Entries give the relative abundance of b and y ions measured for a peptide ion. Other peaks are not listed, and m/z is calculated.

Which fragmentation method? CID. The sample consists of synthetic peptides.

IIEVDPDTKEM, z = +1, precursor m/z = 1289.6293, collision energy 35
508.24 (13) y4;
570.31 (7) b5;
623.27 (2) y5;
667.37 (1) b6;
720.32 (100) y6;
782.39 (8) b7;
835.35 (13) y7;
883.44 (13) b8;
934.42 (79) y8;
1011.54 (9) b9;
1063.46 (14) y9;
1140.58 (46) b10;
1176.55 (1) y10

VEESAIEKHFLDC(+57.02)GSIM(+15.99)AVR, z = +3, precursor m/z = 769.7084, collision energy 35
229.12 (16) b2;
246.63 (1) y4(2+);
274.19 (5) y2;
303.18 (1) y5(2+);
345.22 (6) y3;
358.16 (11) b3;
375.20 (1) y7(2+);
445.19 (7) b4;
455.22 (7) y8(2+);
492.26 (15) y4;
512.26 (22) b9(2+);
512.73 (22) y9(2+);
516.23 (17) b5;
569.27 (4) y10(2+);
585.79 (27) b10(2+);
605.34 (21) y5;
629.31 (24) b6;
642.34 (48) b11(2+);
642.81 (48) y11(2+);
692.38 (18) y6;
699.85 (100) b12(2+);
711.34 (44) y12(2+);
749.40 (72) y7;
758.36 (34) b7;
775.38 (10) y13(2+);
779.86 (3) b13(2+);
808.37 (21) b14(2+);
839.91 (87) y14(2+);
851.89 (13) b15(2+);
886.45 (3) b8;
896.45 (98) y15(2+);
908.43 (6) b16(2+);
909.43 (94) y8;
931.97 (69) y16(2+);
981.95 (8) b17(2+);
1023.51 (9) b9;
1024.46 (81) y9;
1067.00 (13) b19(2+);
1137.54 (36) y10;
1170.58 (13) b10;
1283.66 (4) b11;
1284.61 (18) y11;
1398.69 (3) b12;
1421.67 (8) y12;
1549.76 (1) y13;
1558.72 (1) b13;
1615.74 (1) b14;
1678.80 (1) y14;
1815.86 (1) b16

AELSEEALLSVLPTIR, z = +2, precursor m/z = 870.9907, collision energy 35
288.20 (1) y2;
314.17 (1) b3;
389.25 (1) y3;
401.20 (1) b4;
486.30 (100) y4;
506.33 (1) y9(2+);
530.25 (1) b5;
599.39 (50) y5;
606.37 (1) y11(2+);
659.29 (1) b6;
670.89 (1) y12(2+);
698.46 (16) y6;
714.41 (1) y13(2+);
730.33 (3) b7;
770.95 (1) y14(2+);
785.49 (36) y7;
835.47 (1) y15(2+);
843.41 (10) b8;
898.57 (14) y8;
956.49 (21) b9;
1011.66 (12) y9;
1043.53 (9) b10;
1082.69 (2) y10;
1142.59 (9) b11;
1211.74 (1) y11;
1255.68 (56) b12;
1340.78 (1) y12;
1352.73 (1) b13;
1427.81 (1) y13;
1453.78 (1) b14;
1540.89 (1) y14;
1566.86 (1) b15

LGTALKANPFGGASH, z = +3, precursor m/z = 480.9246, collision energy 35
156.08 (2) y1;
171.11 (3) b2;
186.09 (1) y4(2+);
214.60 (1) y5(2+);
243.11 (1) y2;
272.16 (3) b3;
288.13 (1) y6(2+);
292.69 (1) b6(2+);
314.15 (1) y3;
328.21 (1) b7(2+);
336.66 (43) y7(2+);
343.20 (2) b4;
371.17 (10) y4;
385.23 (2) b8(2+);
393.68 (1) y8(2+);
428.19 (100) y5;
429.20 (19) y9(2+);
433.76 (8) b9(2+);
493.25 (25) y10(2+);
507.29 (15) b10(2+);
535.80 (5) b11(2+);
549.79 (17) y11(2+);
564.31 (1) b12(2+);
575.26 (7) y6;
584.38 (2) b6;
585.31 (12) y12(2+);
599.83 (1) b13(2+);
635.83 (23) y13(2+);
643.35 (2) b14(2+);
655.41 (13) b7;
664.34 (16) y14(2+);
672.31 (7) y7;
769.46 (8) b8;
786.35 (1) y8;
857.39 (1) y9

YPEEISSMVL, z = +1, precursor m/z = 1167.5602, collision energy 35
362.21 (1) y3;
390.17 (3) b3;
449.24 (1) y4;
519.21 (11) b4;
536.27 (1) y5;
632.29 (28) b5;
649.36 (1) y6;
719.32 (16) b6;
778.40 (4) y7;
806.36 (15) b7;
907.44 (3) y8;
937.40 (54) b8;
1004.50 (2) y9;
1036.47 (100) b9

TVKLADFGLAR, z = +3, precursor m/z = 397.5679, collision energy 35
165.11 (1) b3(2+);
175.12 (4) y1;
180.12 (5) y3(2+);
201.12 (19) b2;
208.63 (8) y4(2+);
221.65 (1) b4(2+);
246.16 (55) y2;
257.17 (1) b5(2+);
282.17 (27) y5(2+);
314.69 (15) b6(2+);
329.22 (1) b3;
339.68 (6) y6(2+);
359.24 (33) y3;
375.20 (4) y7(2+);
388.22 (37) b7(2+);
416.26 (100) y4;
431.74 (2) y8(2+);
442.30 (1) b4;
473.27 (17) b9(2+);
495.79 (90) y9(2+);
508.79 (1) b10(2+);
513.34 (5) b5;
545.32 (6) y10(2+);
563.33 (10) y5;
628.37 (30) b6;
678.36 (1) y6;
749.39 (1) y7;
775.43 (5) b7;
832.46 (7) b8;
862.48 (1) y8;
945.54 (1) b9

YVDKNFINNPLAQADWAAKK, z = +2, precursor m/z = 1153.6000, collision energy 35
346.24 (2) y3;
378.17 (1) b3;
417.28 (5) y4;
506.26 (4) b4;
551.31 (1) y10(2+);
603.30 (61) b10(2+);
603.36 (61) y5;
620.30 (11) b5;
695.36 (1) b12(2+);
718.39 (14) y6;
759.39 (1) b13(2+);
767.37 (14) b6;
770.42 (1) y14(2+);
789.43 (25) y7;
852.42 (4) b15(2+);
880.46 (29) b7;
900.97 (19) y16(2+);
917.48 (20) y8;
945.46 (2) b16(2+);
965.02 (100) y17(2+);
980.98 (4) b17(2+);
988.52 (35) y9;
994.50 (18) b8;
1016.50 (8) b18(2+);
1022.53 (37) y18(2+);
1072.07 (12) y19(2+);
1080.55 (25) b19(2+);
1101.61 (9) y10;
1108.54 (36) b9;
1198.66 (86) y11;
1205.59 (2) b10;
1312.70 (38) y12;
1318.68 (16) b11;
1389.72 (20) b12;
1426.74 (65) y13;
1517.77 (17) b13;
1539.83 (32) y14;
1588.81 (11) b14;
1686.90 (33) y15;
1703.84 (65) b15;
1800.94 (21) y16;
1889.92 (8) b16;
1960.96 (8) b17

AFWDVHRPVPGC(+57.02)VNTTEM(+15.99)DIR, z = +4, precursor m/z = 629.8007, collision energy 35
202.12 (1) y3(2+);
219.11 (6) b2;
275.64 (2) y4(2+);
288.20 (100) y2;
337.17 (2) b8(3+);
340.16 (26) y5(2+);
370.19 (2) b9(3+);
378.68 (2) b6(2+);
390.68 (10) y6(2+);
402.55 (3) b10(3+);
403.23 (8) y3;
405.19 (2) b3;
441.21 (15) y7(2+);
456.73 (15) b7(2+);
498.23 (13) y8(2+);
505.25 (3) b8(2+);
507.92 (11) b13(3+);
520.22 (6) b4;
545.93 (35) b14(3+);
550.27 (46) y4;
554.79 (28) b9(2+);
579.62 (89) b15(3+);
603.31 (7) b10(2+);
613.30 (41) b16(3+);
619.29 (9) b5;
656.29 (11) y11(2+);
656.31 (11) b17(3+);
666.33 (8) y17(3+);
679.31 (80) y5;
705.32 (13) b18(3+);
711.84 (63) b12(2+);
743.67 (25) b19(3+);
754.35 (6) y13(2+);
756.35 (5) b6;
761.37 (85) b13(2+);
766.70 (12) y19(3+);
780.36 (44) y6;
781.36 (38) b20(3+);
802.87 (3) y14(2+);
815.72 (3) y20(3+);
818.40 (89) b14(2+);
868.92 (32) b15(2+);
881.40 (25) y7;
912.45 (2) b7;
919.44 (18) b16(2+);
949.45 (1) y16(2+);
995.45 (15) y8;
1009.50 (2) b8;
1056.50 (1) y18(2+);
1057.48 (1) b18(2+);
1094.51 (2) y9;
1108.57 (1) b9;
1115.00 (7) b19(2+);
1149.54 (1) y19(2+);
1262.64 (1) b11

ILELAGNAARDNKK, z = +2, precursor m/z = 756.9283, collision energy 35
227.18 (9) b2;
275.21 (4) y2;
356.22 (36) b3;
389.25 (23) y3;
458.75 (2) y8(2+);
469.30 (29) b4;
487.26 (7) y9(2+);
504.28 (7) y4;
505.29 (2) b10(2+);
522.78 (11) y10(2+);
540.34 (20) b5;
579.32 (57) y11(2+);
597.36 (4) b6;
619.83 (4) b12(2+);
643.84 (36) y12(2+);
660.38 (14) y5;
683.88 (25) b13(2+);
700.39 (30) y13(2+);
711.40 (7) b7;
731.42 (24) y6;
782.44 (9) b8;
802.45 (20) y7;
853.48 (3) b9;
916.50 (26) y8;
973.52 (93) y9;
1009.58 (28) b10;
1044.55 (54) y10;
1124.61 (100) b11;
1157.64 (17) y11;
1238.65 (35) b12;
1286.68 (14) y12;
1366.74 (43) b13

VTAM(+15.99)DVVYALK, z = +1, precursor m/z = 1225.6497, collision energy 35
419.20 (9) b4;
494.30 (100) y4;
534.22 (29) b5;
593.37 (61) y5;
633.29 (49) b6;
692.43 (97) y6;
732.36 (51) b7;
807.46 (23) y7;
895.42 (25) b8;
954.50 (9) y8;
966.46 (69) b9;
1025.53 (18) y9;
1079.54 (47) b10;
1126.58 (3) y10

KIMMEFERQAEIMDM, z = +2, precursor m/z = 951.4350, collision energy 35
373.23 (1) b3;
396.13 (3) y3;
455.21 (1) b7(2+);
497.23 (1) y8(2+);
504.27 (3) b4;
509.21 (3) y4;
533.26 (1) b8(2+);
597.29 (1) b9(2+);
632.81 (4) b10(2+);
633.31 (7) b5;
635.28 (1) y10(2+);
638.25 (3) y5;
697.33 (29) b11(2+);
709.29 (3) y6;
753.88 (67) b12(2+);
765.33 (1) y12(2+);
780.38 (4) b6;
819.40 (47) b13(2+);
837.35 (3) y7;
876.91 (100) b14(2+);
887.39 (15) y14(2+);
909.42 (9) b7;
993.45 (8) y8;
1065.52 (5) b8;
1122.49 (4) y9;
1193.58 (5) b9;
1264.62 (9) b10;
1269.56 (6) y10;
1393.66 (14) b11;
1398.60 (3) y11;
1506.74 (9) b12;
1529.64 (3) y12;
1637.78 (1) b13;
1660.68 (4) y13;
1752.81 (1) b14;
1773.77 (1) y14

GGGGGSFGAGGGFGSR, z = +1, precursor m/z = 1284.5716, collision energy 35
466.24 (12) y4;
520.22 (3) b7;
523.26 (18) y5;
577.24 (11) b8;
580.28 (22) y6;
637.31 (25) y7;
648.27 (9) b9;
705.30 (20) b10;
708.34 (26) y8;
762.32 (6) b11;
765.36 (48) y9;
819.34 (4) b12;
912.43 (65) y10;
966.41 (6) b13;
999.46 (36) y11;
1023.43 (7) b14;
1056.49 (47) y12;
1110.46 (21) b15;
1113.51 (41) y13;
1170.53 (100) y14;
1227.55 (16) y15